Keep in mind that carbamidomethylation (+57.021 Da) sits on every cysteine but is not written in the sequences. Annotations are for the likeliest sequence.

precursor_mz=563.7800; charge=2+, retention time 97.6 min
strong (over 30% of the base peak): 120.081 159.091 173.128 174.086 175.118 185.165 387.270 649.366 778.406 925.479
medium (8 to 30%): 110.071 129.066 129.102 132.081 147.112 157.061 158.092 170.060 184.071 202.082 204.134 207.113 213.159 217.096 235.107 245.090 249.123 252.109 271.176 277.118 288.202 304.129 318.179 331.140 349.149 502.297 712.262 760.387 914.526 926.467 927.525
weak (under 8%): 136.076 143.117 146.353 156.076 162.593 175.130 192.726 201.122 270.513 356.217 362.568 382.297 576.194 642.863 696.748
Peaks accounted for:
120.08 F immonium
649.37 y5
174.09 a2
175.12 y1
778.41 y6
387.27 y3
185.17 internal VI-CO
925.48 y7
202.08 b2
213.16 internal VI
207.11 internal SF-CO
502.30 y4
235.11 internal SF
158.09 y1-NH3
349.15 b3
249.12 internal FE-CO
184.07 b2-H2O
288.20 y2
271.18 y2-NH3
277.12 internal FE
331.14 b3-H2O
217.10 internal SF-H2O
Candidate: NSFEFDVIR (0.99)
Molecular formula: C51H75N13O16
Share of listed intensity explained: 62%
Protein: Dap1 protein (DASC09_044380, A0AAV5QQC4)
Residues: 107-115
Neutral mass: 1125.545 Da
Order not fixed by the main ion series: N1-S2

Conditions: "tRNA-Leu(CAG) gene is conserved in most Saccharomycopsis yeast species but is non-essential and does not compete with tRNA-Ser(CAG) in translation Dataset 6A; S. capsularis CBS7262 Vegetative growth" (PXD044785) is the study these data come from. Species of origin: Saccharomycopsis capsularis. Sample details: strain: CBS7262; material: cells; time: vegetative growth, 3 days; medium: YPD agar. Cleaved with trypsin. How were the spectra acquired? On Q Exactive, using HCD.